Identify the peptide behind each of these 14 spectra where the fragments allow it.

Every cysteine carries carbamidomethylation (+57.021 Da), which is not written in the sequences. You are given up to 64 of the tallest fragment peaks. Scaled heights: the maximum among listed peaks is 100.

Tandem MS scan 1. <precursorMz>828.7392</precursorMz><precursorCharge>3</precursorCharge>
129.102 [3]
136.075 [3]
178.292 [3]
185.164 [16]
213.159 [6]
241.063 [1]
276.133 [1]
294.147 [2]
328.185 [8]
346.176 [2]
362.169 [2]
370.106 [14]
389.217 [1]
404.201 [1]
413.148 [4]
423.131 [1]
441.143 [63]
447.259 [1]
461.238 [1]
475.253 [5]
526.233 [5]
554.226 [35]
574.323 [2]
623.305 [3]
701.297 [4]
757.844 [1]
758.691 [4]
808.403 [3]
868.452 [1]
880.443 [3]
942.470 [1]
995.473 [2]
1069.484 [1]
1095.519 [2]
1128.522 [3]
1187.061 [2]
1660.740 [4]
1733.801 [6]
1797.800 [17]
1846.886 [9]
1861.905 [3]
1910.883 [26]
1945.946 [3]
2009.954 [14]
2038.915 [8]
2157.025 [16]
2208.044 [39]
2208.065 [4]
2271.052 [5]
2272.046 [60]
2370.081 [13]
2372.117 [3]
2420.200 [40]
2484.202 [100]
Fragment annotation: 294.147 is y2+, 623.305 is y5+, 880.443 is y7+, 995.473 is y8+, 1660.740 is y13+, 1797.800 is y14+, 1910.883 is y15+, 2009.954 is y16+, 2157.025 is y17+, 2272.046 is y18+, 213.159 is b2+, 328.185 is b3+, 475.253 is b4+, 574.323 is b5+, 1861.905 is b15+, 129.102 is y1-H2O+, 1733.801 is y14-CH4SO+, 1846.886 is y15-CH4SO+, 1945.946 is y16-CH4SO+, 2208.044 is y18-CH4SO+, 185.164 is a2+, 447.259 is a4+, 2484.202 is p+, 362.169 is VDF internal, 461.238 is VDFV internal
First choice: LVDFVIHFM[Oxidation]EEIDKEISEM[Oxidation]K - 0.99
Modified residues: oxidation on M9 and oxidation on M19
Monoisotopic mass: 2483.1964 Da
From protein: Actin-related protein 2/3 complex subunit 4 (Arpc4, P59999)
Protein's organism: Mus musculus
Observed mass: 2483.196 Da

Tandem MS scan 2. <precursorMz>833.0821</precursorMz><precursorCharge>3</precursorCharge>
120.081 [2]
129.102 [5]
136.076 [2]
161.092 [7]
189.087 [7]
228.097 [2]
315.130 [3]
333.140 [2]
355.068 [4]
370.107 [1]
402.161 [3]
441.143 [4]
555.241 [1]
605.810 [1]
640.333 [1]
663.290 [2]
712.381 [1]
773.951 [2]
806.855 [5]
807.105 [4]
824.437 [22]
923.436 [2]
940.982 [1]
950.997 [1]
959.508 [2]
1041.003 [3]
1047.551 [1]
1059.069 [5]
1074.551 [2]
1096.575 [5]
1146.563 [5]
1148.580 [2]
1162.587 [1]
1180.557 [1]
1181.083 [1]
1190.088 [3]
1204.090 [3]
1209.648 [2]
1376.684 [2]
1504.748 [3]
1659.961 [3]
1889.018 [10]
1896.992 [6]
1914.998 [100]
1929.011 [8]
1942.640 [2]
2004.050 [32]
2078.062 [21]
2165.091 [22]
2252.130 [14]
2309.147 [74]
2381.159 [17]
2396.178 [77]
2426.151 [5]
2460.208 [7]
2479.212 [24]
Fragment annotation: 1376.684 is y13+, 1047.551 is y19++, 2165.091 is y20+, 2252.130 is y21+, 2309.147 is y22+, 2396.178 is y23+, 189.087 is b2+, 333.140 is b4+, 1074.551 is y20-NH3++, 1146.563 is y22-NH3++, 1190.088 is y23-NH3++, 228.097 is b3-H2O+, 315.130 is b4-H2O+, 161.092 is a2+
First choice: TSGSASTLLM[Oxidation]RDTASGVISVPQM[Oxidation]R - 0.90
Modified residues: oxidation on M10 and oxidation on M23
Monoisotopic mass: 2496.2312 Da
From protein: Retrotransposon Gag-like protein 9 (Rtl9, Q32KG4)
Protein's organism: Mus musculus
Observed mass: 2496.224 Da

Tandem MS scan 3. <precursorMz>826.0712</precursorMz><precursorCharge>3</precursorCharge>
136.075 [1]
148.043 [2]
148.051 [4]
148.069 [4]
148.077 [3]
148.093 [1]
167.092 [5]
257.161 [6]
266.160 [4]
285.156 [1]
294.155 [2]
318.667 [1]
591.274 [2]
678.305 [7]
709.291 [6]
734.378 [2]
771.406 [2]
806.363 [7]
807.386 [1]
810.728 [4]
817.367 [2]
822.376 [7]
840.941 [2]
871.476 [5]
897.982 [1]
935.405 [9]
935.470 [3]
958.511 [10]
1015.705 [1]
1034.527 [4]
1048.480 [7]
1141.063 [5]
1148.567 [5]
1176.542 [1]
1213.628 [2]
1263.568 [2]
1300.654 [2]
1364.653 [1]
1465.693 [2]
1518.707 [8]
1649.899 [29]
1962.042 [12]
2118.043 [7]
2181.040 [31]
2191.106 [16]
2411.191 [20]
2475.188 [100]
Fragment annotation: 591.274 is y5+, 678.305 is y6+, 806.363 is y7+, 935.405 is y8+, 1048.480 is y9+, 1176.542 is y10+, 1263.568 is y11+, 1518.707 is y14+, 871.476 is b8+, 958.511 is b9+, 1213.628 is b12+, 1300.654 is b13+, 771.406 is b15++
First choice: TARPFGIQSPGTSQIEQSPMMGR - 0.90
Modified residues: none
Monoisotopic mass: 2475.1999 Da
From protein: Synaptopodin (Synpo, Q8CC35)
Protein's organism: Mus musculus
Observed mass: 2475.192 Da

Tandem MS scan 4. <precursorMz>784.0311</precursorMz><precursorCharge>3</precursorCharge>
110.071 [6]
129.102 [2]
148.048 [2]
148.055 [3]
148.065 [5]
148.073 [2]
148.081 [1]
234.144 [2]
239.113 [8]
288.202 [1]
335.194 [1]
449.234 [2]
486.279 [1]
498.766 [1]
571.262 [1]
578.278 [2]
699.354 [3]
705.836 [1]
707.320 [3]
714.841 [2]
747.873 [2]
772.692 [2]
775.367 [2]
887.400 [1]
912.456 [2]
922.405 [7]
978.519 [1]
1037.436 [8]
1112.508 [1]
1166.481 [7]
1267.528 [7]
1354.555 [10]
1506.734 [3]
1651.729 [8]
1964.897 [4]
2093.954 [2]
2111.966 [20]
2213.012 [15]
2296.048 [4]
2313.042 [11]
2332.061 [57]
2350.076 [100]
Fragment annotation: 234.144 is y2+, 335.194 is y3+, 449.234 is y4+, 578.278 is y5+, 707.320 is y6+, 922.405 is y8+, 1037.436 is y9+, 1166.481 is y10+, 1267.528 is y11+, 1354.555 is y12+, 1651.729 is y15+, 1964.897 is y18+, 2111.966 is y19+, 2213.012 is y20+, 239.113 is b2+, 571.262 is b5+, 699.354 is b6+, 498.766 is b9++, 714.841 is b13++, 129.102 is y1-H2O+, 2093.954 is y19-H2O+, 978.519 is b9-H2O+, 705.836 is b13-H2O++, 2350.076 is p+, 110.071 is imm. H
First choice: HTFGQKPSLSTEDSQEENTSK - 0.99
Modified residues: none
Monoisotopic mass: 2349.0721 Da
From protein: FYN-binding protein 1 (Fyb1, O35601)
Protein's organism: Mus musculus
Observed mass: 2349.071 Da

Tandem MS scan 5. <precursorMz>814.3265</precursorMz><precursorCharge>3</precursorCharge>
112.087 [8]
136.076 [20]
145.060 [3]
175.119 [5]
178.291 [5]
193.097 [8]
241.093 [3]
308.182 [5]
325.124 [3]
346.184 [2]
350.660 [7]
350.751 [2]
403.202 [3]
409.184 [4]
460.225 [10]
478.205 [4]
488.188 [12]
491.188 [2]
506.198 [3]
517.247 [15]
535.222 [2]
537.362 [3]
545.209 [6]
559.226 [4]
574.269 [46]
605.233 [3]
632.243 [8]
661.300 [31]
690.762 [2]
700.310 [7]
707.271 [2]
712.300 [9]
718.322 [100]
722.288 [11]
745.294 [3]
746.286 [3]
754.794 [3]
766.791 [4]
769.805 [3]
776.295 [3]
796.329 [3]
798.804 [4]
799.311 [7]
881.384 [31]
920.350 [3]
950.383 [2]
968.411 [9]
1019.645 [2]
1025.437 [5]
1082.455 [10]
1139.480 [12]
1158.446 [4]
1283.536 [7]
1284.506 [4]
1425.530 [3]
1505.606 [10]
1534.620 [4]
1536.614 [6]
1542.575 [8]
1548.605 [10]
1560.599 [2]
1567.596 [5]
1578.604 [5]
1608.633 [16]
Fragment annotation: 175.119 is y1+, 346.184 is y4+, 403.202 is y5+, 460.225 is y6+, 1560.599 is b13+, 776.295 is y9-H2O+, 950.383 is y11-H2O+, 112.087 is imm. R-NH3
First choice: [Acetyl]-MSCRQSSSSFWSSSSSCGGGGGR - 0.60 or something else - 0.40
Observed mass: 2439.958 Da

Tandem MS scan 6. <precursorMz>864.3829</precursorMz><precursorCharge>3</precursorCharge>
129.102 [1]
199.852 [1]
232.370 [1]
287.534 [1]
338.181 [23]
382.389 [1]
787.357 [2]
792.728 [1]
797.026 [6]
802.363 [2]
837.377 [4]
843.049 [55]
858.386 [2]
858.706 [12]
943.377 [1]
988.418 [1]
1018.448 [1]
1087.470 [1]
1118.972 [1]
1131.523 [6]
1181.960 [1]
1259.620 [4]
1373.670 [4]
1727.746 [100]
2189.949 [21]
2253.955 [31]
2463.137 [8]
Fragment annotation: 338.181 is y2+, 943.377 is y7+, 787.357 is y12++, 797.026 is y19+++, 802.363 is b7+, 1018.448 is b9+, 1131.523 is b10+, 1259.620 is b11+, 1373.670 is b12+, 2253.955 is b19+, 2189.949 is b19-CH4SO+, 1118.972 is b19-NH3++, 843.049 is p-CH4SO+++, 858.386 is p-H2O+++, 858.706 is p-NH3+++
First choice: SDQSRLDSELKNM[Oxidation]QDM[Oxidation]VEDYR - 0.90
Modified residues: oxidation on M13 and oxidation on M16
Monoisotopic mass: 2590.1275 Da
From protein: Keratin, type II cytoskeletal 1 (KRT1, P04264)
Protein's organism: Homo sapiens
Observed mass: 2590.127 Da

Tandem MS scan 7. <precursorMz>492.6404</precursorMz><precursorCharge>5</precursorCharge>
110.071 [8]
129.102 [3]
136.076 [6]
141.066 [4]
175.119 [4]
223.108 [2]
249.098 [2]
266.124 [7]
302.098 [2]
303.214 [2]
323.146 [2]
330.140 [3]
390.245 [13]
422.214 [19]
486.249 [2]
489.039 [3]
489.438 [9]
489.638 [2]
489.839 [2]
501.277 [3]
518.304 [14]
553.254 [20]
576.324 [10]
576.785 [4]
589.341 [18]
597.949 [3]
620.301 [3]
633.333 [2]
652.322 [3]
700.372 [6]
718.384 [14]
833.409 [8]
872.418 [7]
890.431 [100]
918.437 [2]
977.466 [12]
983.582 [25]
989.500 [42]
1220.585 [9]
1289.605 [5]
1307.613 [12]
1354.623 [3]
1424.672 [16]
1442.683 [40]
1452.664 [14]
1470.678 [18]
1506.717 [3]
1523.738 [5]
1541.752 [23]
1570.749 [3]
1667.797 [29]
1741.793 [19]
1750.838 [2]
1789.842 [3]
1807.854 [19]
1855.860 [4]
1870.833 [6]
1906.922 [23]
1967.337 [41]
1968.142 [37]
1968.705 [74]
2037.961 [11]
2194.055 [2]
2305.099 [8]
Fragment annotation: 175.119 is y1+, 303.214 is y2+, 390.245 is y3+, 518.304 is y5+, 718.384 is y7+, 1741.793 is b15+, 501.277 is y5-NH3+, 700.372 is y7-H2O+, 489.039 is p-H2O^5, 110.071 is imm. H
First choice: LKEEFQHAM[Oxidation]GGVPDWAEAGSKR - 0.55 or something else - 0.45
Observed mass: 2458.166 Da

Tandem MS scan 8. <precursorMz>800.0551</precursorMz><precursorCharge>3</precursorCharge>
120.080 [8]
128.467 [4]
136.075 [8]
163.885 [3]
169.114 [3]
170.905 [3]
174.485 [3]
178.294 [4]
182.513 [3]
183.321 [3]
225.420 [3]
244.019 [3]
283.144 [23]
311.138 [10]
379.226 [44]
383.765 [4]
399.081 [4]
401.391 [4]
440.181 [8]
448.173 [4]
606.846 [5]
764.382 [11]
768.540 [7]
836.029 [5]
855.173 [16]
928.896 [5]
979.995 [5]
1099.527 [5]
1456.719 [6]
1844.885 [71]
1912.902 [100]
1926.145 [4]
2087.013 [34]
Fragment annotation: 1099.527 is y9+, 1456.719 is y12+, 764.382 is y13++, 1844.885 is y16+, 2087.013 is y18+, 311.138 is b2+, 440.181 is b3+, 283.144 is a2+, 120.080 is imm. F, 136.075 is imm. Y
First choice: YFEITSEAPFLHYLSMFSSK picked at isotope +1 - 0.80 or something else - 0.20
Observed mass: 2397.143 Da (M+1 peak)

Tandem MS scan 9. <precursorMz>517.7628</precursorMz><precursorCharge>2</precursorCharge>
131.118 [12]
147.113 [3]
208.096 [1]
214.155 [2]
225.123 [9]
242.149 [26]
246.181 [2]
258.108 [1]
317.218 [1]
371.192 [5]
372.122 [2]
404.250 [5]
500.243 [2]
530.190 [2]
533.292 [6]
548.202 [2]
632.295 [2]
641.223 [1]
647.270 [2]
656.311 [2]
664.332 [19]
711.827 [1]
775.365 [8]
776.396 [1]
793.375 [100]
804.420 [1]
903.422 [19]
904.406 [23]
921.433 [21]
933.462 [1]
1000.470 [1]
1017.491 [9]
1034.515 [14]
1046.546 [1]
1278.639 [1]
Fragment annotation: 147.113 is y1+, 246.181 is y2+, 317.218 is y3+, 404.250 is y4+, 533.292 is y5+, 664.332 is y6+, 793.375 is y7+, 921.433 is y8+, 242.149 is b2+, 371.192 is b3+, 775.365 is y7-H2O+, 903.422 is y8-H2O+, 904.406 is y8-NH3+, 225.123 is b2-NH3+, 214.155 is a2+, 1034.515 is p+, 258.108 is QE internal
First choice: LQEMESAVK - 0.99
Modified residues: none
Monoisotopic mass: 1033.5114 Da
From protein: Myosin-9 (Myh9, Q8VDD5)
Protein's organism: Mus musculus
Observed mass: 1033.511 Da

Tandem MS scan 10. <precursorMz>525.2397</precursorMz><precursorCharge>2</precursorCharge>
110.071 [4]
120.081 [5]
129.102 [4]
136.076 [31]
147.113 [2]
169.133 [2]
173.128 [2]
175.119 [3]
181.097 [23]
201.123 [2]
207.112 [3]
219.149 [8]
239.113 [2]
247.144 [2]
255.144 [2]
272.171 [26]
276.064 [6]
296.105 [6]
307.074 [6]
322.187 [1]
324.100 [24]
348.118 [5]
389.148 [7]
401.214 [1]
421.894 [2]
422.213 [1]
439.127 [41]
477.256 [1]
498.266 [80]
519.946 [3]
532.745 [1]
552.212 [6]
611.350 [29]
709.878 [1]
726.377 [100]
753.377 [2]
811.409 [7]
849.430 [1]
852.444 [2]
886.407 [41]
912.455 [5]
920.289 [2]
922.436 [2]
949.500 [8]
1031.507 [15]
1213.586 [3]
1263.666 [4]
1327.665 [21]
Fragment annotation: 175.119 is y1+, 272.171 is y2+, 401.214 is y3+, 498.266 is y4+, 886.407 is y7+, 552.212 is b4+, 255.144 is y2-NH3+, 389.148 is QEM internal, 136.076 is imm. Y
First choice: YQEMPEPR - 0.95
Modified residues: none
Monoisotopic mass: 1048.4648 Da
Observed mass: 1048.465 Da

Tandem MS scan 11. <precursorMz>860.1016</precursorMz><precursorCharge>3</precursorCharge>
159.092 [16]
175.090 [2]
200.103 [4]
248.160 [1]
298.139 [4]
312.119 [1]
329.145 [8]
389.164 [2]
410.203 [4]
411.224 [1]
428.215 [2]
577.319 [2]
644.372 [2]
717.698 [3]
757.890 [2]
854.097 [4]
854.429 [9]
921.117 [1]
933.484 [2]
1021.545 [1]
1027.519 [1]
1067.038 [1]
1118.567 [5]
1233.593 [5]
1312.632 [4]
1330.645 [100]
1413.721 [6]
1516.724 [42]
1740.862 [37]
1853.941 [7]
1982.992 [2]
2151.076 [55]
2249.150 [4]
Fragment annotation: 1021.545 is y9+, 1413.721 is y13+, 757.890 is y14++, 1740.862 is y16+, 1853.941 is y17+, 1982.992 is y18+, 1027.519 is y19++, 2151.076 is y20+, 200.103 is b2+, 329.145 is b3+, 428.215 is b4+, 1067.038 is y20-H2O++, 312.119 is b3-NH3+, 410.203 is b4-H2O+, 854.097 is p-H2O+++, 854.429 is p-NH3+++, 298.139 is PAE internal, 411.224 is PAEI internal
First choice: QAEVPAEIPETPTGHGQFSVLSQR - 0.90
Modified residues: none
Monoisotopic mass: 2577.2823 Da
From protein: T-lymphocyte surface antigen Ly-9 (Ly9, Q01965)
Protein's organism: Mus musculus
Observed mass: 2577.283 Da

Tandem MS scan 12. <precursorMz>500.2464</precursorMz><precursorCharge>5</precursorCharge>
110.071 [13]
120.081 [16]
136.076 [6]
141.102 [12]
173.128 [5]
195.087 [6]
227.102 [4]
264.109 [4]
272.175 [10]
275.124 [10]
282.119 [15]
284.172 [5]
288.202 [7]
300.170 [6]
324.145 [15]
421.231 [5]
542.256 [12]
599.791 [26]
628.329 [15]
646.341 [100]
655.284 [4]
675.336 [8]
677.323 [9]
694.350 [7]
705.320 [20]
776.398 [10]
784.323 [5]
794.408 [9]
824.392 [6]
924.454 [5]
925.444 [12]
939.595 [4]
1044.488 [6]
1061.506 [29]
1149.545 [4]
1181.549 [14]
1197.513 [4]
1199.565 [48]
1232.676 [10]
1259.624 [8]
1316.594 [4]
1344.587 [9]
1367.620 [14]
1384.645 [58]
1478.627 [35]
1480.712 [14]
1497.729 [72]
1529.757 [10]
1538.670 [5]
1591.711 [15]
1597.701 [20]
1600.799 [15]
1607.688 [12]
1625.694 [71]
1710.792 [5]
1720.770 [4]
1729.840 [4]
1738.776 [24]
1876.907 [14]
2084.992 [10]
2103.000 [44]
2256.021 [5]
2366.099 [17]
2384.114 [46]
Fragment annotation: 284.172 is y2+, 421.231 is y3+, 646.341 is y5+, 1259.624 is y10+, 1529.757 is y13+, 1600.799 is y14+, 1729.840 is y15+, 1876.907 is y16+, 2103.000 is y18+, 2384.114 is y21+, 1591.711 is b15+, 1738.776 is b16+, 2084.992 is y18-H2O+, 2366.099 is y21-H2O+, 1720.770 is b16-H2O+, 173.128 is a2+, 1710.792 is a16+, 264.109 is SGH-H2O internal, 282.119 is SGH internal, 110.071 is imm. H, 120.081 is imm. F
First choice: LSGHPEFEAGNVHTDFIPQHHK - 0.99
Modified residues: none
Monoisotopic mass: 2496.1935 Da
From protein: Methylcrotonoyl-CoA carboxylase subunit alpha, mitochondrial (Mccc1, Q99MR8)
Protein's organism: Mus musculus
Observed mass: 2496.196 Da

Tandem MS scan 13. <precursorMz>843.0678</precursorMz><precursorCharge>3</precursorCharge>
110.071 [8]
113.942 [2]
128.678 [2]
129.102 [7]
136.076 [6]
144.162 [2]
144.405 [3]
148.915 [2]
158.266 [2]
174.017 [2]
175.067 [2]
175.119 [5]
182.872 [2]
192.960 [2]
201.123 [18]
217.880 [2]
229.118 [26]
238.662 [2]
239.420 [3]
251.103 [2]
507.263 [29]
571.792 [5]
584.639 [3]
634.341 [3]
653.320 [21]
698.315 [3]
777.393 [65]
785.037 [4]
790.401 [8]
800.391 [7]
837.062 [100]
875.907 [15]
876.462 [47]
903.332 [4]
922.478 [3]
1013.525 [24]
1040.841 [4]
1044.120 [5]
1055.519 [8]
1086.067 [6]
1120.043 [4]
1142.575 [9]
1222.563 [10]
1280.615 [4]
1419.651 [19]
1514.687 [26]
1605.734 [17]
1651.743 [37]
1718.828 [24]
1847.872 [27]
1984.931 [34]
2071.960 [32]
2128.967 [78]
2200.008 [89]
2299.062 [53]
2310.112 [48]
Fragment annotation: 175.119 is y1+, 777.393 is y6+, 876.462 is y7+, 1013.525 is y8+, 507.263 is y8++, 1142.575 is y9+, 571.792 is y9++, 653.320 is y10++, 1605.734 is y13+, 1718.828 is y14+, 1847.872 is y15+, 1984.931 is y16+, 2071.960 is y17+, 2128.967 is y18+, 2200.008 is y19+, 2299.062 is y20+, 229.118 is b2+, 922.478 is b9+, 1222.563 is b12+, 1514.687 is b14+, 1651.743 is b15+, 875.907 is b16++, 201.123 is a2+, 837.062 is p-H2O+++, 110.071 is imm. H, 136.076 is imm. Y
First choice: EVVAGSHELGQDYEHVTMLQER - 0.99
Modified residues: none
Monoisotopic mass: 2526.1809 Da
From protein: Spectrin beta chain, non-erythrocytic 1 (Sptbn1, Q62261)
Protein's organism: Mus musculus
Observed mass: 2526.182 Da

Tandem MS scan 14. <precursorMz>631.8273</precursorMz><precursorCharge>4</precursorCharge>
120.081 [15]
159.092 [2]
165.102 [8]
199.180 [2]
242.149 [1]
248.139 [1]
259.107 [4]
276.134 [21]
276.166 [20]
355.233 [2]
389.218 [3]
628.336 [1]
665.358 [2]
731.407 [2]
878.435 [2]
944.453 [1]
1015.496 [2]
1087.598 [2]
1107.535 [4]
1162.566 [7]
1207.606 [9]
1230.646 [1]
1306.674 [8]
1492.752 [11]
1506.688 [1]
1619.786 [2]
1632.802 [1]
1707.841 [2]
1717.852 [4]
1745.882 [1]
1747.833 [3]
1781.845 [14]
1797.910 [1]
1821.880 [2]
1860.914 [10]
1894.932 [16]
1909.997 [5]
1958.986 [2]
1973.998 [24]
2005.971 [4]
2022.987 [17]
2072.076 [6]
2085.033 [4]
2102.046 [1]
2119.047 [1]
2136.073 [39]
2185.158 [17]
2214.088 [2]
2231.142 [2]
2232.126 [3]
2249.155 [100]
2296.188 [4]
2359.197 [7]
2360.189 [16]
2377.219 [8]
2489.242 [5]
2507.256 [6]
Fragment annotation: 276.166 is y2+, 731.407 is y6+, 878.435 is y7+, 1015.496 is y8+, 1162.566 is y9+, 1781.845 is y14+, 1894.932 is y15+, 2022.987 is y16+, 2136.073 is y17+, 2377.219 is y19+, 276.134 is b2+, 389.218 is b3+, 1717.852 is y14-CH4SO+, 1958.986 is y16-CH4SO+, 2005.971 is y16-NH3+, 2072.076 is y17-CH4SO+, 2119.047 is y17-NH3+, 2185.158 is y18-CH4SO+, 2359.197 is y19-H2O+, 2360.189 is y19-NH3+, 259.107 is b2-NH3+, 248.139 is a2+, 242.149 is QI internal, 355.233 is QII internal, 120.081 is imm. F
First choice: FQIIQLPNRHDFHM[Oxidation]NILDTR - 0.99
Modified residues: oxidation on M14
Monoisotopic mass: 2523.2805 Da
From protein: Programmed cell death protein 1 (Pdcd1, Q02242)
Protein's organism: Mus musculus
Observed mass: 2523.280 Da

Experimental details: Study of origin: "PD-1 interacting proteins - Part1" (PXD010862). Sample species: Mus musculus. Short-term expanded CD4+ T cells were lysed in n-dodecyl-β-maltoside buffer. Affinity purification was on Strep-Tactin beads with D-biotin elution, then tryptic digestion. Analysis was on an Orbitrap Fusion Lumos using DDA HCD for the spectral library and SWATH-MS for quantification. Protease for the digest: trypsin. Note that the instrument was Orbitrap Fusion Lumos. The software merged each recognised isotope cluster into one peak at charge 1.